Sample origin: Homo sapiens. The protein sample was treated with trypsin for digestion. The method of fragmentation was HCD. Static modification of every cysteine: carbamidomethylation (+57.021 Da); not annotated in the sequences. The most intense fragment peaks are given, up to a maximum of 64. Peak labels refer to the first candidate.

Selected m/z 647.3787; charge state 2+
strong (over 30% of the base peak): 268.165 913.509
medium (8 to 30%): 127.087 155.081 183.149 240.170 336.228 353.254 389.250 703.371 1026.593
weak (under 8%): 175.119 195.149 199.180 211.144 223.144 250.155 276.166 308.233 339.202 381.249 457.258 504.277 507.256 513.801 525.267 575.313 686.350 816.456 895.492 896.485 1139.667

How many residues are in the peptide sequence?
12 residues long.

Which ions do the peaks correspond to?
ion	m/z
y1 +R	175.119
y2 +T	276.166
y3 +L	389.250
y4 +N(deam)	504.277
y5 +A	575.313
y6 +Q	703.371
y7 +L	816.456
y8 +P	913.509
y8 2+	457.258
y9 +L	1026.593
y9 2+	513.801
y10 +I	1139.667
b2 +GP	155.081
b3 +I	268.165
b4 +L	381.249
y6-NH3	686.350
y8-H2O	895.492
y8-NH3	896.485
b3-H2O	250.155
a2	127.087
a3	240.170
a4	353.254
internal PI-CO	183.149
internal PI	211.144
internal PLQ	339.202
internal PLQAN(deam)	525.267

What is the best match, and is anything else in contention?
1. GPILPLQAN(deam)LTR (almost certain)

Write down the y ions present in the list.
y1, y2, y3, y4, y5, y6, y7, y8, y9 and y10.

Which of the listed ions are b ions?
b2, b3 and b4.